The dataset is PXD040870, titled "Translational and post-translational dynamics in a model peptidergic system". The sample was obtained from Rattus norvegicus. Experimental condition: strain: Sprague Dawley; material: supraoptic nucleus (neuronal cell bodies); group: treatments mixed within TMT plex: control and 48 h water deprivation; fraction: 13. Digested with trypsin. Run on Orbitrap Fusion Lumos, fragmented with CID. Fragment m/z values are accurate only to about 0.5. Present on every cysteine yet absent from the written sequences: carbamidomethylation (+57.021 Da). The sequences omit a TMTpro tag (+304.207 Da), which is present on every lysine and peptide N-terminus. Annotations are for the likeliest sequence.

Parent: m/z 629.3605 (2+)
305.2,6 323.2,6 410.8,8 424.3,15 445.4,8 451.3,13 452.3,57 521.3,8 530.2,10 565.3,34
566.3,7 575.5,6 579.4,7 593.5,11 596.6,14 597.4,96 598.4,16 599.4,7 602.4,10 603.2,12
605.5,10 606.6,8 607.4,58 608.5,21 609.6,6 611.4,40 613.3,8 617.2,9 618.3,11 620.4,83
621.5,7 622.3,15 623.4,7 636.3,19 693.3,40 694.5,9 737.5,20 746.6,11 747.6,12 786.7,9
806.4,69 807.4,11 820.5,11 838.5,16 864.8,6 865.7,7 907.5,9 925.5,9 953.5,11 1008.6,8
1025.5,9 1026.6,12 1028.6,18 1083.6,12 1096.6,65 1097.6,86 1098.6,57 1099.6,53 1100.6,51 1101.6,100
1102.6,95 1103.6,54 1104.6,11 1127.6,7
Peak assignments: a1 = 424.3, b1 = 452.3, y5 = 521.3, b2 = 565.3, b2 M+1 = 566.3, parent-H2O²⁺ = 620.4, y6 = 622.3, y6 M+1 = 623.4, b3 = 636.3, y7 = 693.3, y7 M+1 = 694.5, b4 = 737.5, y8 = 806.4, y8 M+1 = 807.4, b5-H2O = 820.5, b5 = 838.5, b6-H2O = 907.5, b6 = 925.5, b7-H2O = 1008.6, b7 = 1026.6, b8 = 1083.6
Ranked matches:
1. FLATTSTGR (prob. 0.99)
Precursor mass error: +1.2 ppm; Share of listed intensity explained: 31%; Backbone bonds with an ion: 8 of 8; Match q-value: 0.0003; From protein: CACN subunit beta associated regulatory protein (Cbarp, F1MAS1); Protein positions: 118-126; Species: Rattus norvegicus